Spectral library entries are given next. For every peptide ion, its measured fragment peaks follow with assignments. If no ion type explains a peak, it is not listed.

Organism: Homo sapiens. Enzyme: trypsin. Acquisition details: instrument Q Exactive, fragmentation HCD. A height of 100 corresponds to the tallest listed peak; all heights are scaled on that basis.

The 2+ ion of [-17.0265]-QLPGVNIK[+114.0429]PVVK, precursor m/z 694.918
101.072	11	immonium Q
129.103	36	y1-18
130.087	25	y1-17
147.113	42	y1
197.129	30	a2
228.171	6	y2-18
246.182	31	y2
254.150	33	internal-PGV
271.141	10	internal-GVN
296.198	15	internal-PVV
322.176	15	b3
368.194	54	internal-PGVN
379.199	19	b4
439.268	13	internal-K[+114.0429]PV
442.304	100	y4
450.272	8	a5
453.283	10	internal-IK[+114.0429]P
470.273	12	internal-NIK[+114.0429]
478.267	7	b5
481.278	19	internal-PGVNI
538.337	13	internal-K[+114.0429]PVV
574.350	12	y10-17(2+)
582.860	72	y10(2+)
684.443	44	y5
723.418	13	internal-PGVNIK[+114.0429]
797.527	18	y6
911.570	46	y7
1010.633	7	y8
1067.660	13	y9
Estimated confidence: high

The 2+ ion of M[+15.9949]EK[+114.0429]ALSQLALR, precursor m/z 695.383
101.072	8	immonium Q
102.056	5	immonium E
173.129	6	internal-LS-28
175.119	52	y1
201.123	6	internal-LS
213.087	7	b2-64
216.098	7	internal-SQ
249.090	20	a2
259.075	6	b2-18
271.177	7	y2-17
277.086	12	b2
288.204	30	y2
314.183	8	internal-K[+114.0429]A
359.240	33	y3
427.268	8	y8-18(2+)
455.225	16	b3-64
472.326	17	y4
501.214	5	b3-18
519.225	21	b3
526.261	6	b4-64
557.344	13	y9(2+)
590.261	6	b4
600.385	19	y5
639.352	5	b5-64
687.417	93	y6
703.350	5	b5
800.501	75	y7
871.538	100	y8
1113.678	20	y9
Estimated confidence: high